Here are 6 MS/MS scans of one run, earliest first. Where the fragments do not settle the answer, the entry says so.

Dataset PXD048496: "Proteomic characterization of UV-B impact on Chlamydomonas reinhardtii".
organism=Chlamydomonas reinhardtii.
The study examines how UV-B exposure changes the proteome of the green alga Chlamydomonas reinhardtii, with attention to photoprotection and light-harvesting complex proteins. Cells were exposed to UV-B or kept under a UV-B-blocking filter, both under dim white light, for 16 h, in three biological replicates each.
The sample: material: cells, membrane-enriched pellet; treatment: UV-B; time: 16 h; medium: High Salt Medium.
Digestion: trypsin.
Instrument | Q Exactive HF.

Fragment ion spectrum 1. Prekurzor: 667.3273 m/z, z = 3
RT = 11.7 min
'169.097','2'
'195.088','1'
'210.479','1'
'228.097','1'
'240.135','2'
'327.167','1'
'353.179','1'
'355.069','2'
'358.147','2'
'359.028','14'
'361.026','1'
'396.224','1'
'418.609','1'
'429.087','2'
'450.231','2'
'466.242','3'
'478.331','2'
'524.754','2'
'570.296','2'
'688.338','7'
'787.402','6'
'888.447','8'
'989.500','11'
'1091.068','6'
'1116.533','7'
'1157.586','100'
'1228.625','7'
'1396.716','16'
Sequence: ASSSSPSPAAPATTVTHTSSR
P(correct): 90%
Alternative assignments: nothing close
PTMs: none | Share of listed intensity explained: 78% | Observed mass: 1998.960 Da | Cleavage: one end was not made by the enzyme
Interpreted peaks:
int PA 169.097
b3-H2O 228.097
int PAA 240.135
int SPAA 327.167
int PSPA 353.179
y4 450.231
y11-H2O²⁺ 570.296
y6 688.338
y7 787.402
y8 888.447
y9 989.500
y11 1157.586
y12 1228.625
y14 1396.716

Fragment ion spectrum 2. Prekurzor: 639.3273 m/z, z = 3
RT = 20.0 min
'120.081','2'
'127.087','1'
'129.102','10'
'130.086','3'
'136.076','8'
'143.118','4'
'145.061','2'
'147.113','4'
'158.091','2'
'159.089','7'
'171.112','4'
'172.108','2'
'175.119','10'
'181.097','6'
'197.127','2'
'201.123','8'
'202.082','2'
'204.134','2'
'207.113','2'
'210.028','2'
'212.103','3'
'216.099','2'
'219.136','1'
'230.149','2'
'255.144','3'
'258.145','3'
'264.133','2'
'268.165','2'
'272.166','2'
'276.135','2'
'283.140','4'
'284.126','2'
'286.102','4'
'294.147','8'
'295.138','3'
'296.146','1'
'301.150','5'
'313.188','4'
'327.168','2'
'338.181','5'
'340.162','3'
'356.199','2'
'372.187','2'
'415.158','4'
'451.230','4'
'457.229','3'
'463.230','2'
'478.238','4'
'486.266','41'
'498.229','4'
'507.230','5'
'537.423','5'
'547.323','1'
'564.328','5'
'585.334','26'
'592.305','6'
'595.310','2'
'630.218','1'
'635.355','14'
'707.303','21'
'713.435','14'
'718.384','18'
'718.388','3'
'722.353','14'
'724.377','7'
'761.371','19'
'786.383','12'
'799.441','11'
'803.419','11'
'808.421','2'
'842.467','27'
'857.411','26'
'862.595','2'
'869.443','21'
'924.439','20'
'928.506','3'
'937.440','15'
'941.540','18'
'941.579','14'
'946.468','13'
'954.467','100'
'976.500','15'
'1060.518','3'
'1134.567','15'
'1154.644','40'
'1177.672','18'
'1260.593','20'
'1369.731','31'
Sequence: GGPGAQYEGGVVEKVPVDR picked at isotope +2
P(correct): 70%
Alternative assignments: GGPGAQ[+0.9840]YEGGVVEKVPVDR picked at isotope +1 (prob. 20%)
The 1 Da shift has two readings: isotope or deamidation.
Observed mass: 1914.960 Da (M+2 peak)
Interpreted peaks, assuming the first:
imm Y 136.076
y1-NH3 158.091
y1 175.119
b3 212.103
int GPGA 283.140
int GGVV 313.188
b5 340.162
y3-NH3 372.187
y4 486.266
y5 585.334
y6 713.435
y7 842.467
y8 941.540
y11 1154.644

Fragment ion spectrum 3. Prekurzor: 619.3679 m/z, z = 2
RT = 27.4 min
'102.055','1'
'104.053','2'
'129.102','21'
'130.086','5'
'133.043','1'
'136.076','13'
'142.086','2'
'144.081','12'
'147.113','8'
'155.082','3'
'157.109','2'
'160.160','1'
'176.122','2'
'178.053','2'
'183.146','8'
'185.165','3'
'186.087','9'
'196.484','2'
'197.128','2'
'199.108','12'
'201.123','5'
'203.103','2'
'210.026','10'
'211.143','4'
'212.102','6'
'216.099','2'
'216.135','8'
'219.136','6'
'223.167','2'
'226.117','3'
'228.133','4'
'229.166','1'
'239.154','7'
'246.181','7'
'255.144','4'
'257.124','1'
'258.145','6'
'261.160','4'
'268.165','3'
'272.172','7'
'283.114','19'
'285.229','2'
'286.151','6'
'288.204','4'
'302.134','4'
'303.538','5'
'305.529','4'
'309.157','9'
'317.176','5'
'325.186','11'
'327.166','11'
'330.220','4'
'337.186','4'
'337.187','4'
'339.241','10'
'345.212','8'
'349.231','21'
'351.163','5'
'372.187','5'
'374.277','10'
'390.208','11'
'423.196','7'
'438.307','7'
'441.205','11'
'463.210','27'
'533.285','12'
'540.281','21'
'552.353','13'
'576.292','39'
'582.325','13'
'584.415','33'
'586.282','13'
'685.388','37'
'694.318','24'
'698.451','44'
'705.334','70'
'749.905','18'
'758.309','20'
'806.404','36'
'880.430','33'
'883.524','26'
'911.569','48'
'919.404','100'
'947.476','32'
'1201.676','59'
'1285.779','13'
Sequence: [+27.9949]-IGQNVNPIKVK
P(correct): 85%
Alternative assignments: nothing close
PTMs: formylation on the N-terminus | Share of listed intensity explained: 25% | Observed mass: 1236.721 Da
Interpreted peaks:
y1-H2O 129.102
y1-NH3 130.086
b1 142.086
y1 147.113
b2 199.108
y2 246.181
b3-H2O 309.157
int NPI 325.186
b3 327.166
int PIK 339.241
y3 374.277
b4-H2O 423.196
int PIKV 438.307
b4 441.205
b5 540.281
y5 584.415
y6 698.451
y8 911.569

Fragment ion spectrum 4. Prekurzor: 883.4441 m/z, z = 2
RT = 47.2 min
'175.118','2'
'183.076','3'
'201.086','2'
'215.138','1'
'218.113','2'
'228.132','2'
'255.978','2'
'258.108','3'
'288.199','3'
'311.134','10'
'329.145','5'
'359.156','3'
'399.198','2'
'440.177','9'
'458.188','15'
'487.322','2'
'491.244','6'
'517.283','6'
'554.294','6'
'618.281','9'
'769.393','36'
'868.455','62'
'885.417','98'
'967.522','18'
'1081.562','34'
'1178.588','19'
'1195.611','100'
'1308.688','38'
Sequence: [+27.9949]-ATQEINNVVSQHELR
P(correct): 80%
Alternative assignments: nothing close
Observed mass: 1764.874 Da
Interpreted peaks:
y1 175.118
b2-H2O 183.076
b2 201.086
int IN 228.132
int QE 258.108
y2 288.199
b3-H2O 311.134
b3 329.145
int TQE 359.156
b4-H2O 440.177
b4 458.188
y4 554.294
y6 769.393
y7 868.455
y8 967.522
y9 1081.562
y10-NH3 1178.588
y10 1195.611
y11 1308.688

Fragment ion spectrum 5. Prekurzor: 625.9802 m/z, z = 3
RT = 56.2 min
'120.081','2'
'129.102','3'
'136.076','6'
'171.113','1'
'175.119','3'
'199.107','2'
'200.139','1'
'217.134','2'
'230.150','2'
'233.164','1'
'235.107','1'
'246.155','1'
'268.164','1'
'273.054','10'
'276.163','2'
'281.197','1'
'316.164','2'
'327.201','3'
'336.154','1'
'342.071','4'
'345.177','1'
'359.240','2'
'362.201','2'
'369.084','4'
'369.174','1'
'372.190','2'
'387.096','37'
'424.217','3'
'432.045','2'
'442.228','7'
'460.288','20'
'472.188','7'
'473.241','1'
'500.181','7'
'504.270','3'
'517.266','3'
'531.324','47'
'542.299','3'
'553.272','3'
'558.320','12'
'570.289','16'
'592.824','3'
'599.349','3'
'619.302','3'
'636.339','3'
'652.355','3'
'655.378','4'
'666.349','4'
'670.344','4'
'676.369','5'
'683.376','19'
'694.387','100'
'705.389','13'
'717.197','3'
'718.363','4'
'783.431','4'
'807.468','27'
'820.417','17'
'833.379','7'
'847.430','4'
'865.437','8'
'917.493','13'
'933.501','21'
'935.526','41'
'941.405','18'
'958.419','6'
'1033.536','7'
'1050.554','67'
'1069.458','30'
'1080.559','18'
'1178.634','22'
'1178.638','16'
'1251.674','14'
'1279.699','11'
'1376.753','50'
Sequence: C[+39.9949]ENLPTKDQLYATIAR
P(correct): 75%
Alternative assignments: nothing close
Observed mass: 1874.919 Da
Interpreted peaks:
imm Y 136.076
int PT-CO 171.113
y1 175.119
int PT 199.107
int TK 230.150
int YA 235.107
y2 246.155
b2 273.054
int PTK 327.201
int YAT 336.154
int TKD 345.177
y3 359.240
b3-H2O 369.084
int KDQ 372.190
b3 387.096
int PTKD 442.228
y4 460.288
a4 472.188
b4 500.181
y9-NH3²⁺ 517.266
y5 531.324
int PTKDQ 570.289
int PTKDQL 683.376
y6 694.387
y7 807.468
y8 935.526
b8 941.405
y9-NH3 1033.536
y9 1050.554
b9 1069.458
y11 1279.699
y12 1376.753

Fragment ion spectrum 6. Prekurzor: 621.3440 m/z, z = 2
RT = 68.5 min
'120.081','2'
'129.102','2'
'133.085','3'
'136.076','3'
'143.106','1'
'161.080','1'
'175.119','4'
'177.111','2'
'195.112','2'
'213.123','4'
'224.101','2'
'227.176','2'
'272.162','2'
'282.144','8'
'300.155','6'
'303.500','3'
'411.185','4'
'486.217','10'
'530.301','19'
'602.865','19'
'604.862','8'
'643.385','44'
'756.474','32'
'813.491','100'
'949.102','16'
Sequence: [+27.9949]-IASEGILNQIR
P(correct): 90%
Alternative assignments: nothing close
PTMs: formylation on the N-terminus | Share of listed intensity explained: 79% | Observed mass: 1240.673 Da
Interpreted peaks:
y1 175.119
b2-H2O 195.112
b2 213.123
int IL 227.176
a3 272.162
b3-H2O 282.144
b3 300.155
b4-H2O 411.185
b5 486.217
y4 530.301
y5 643.385
y6 756.474
y7 813.491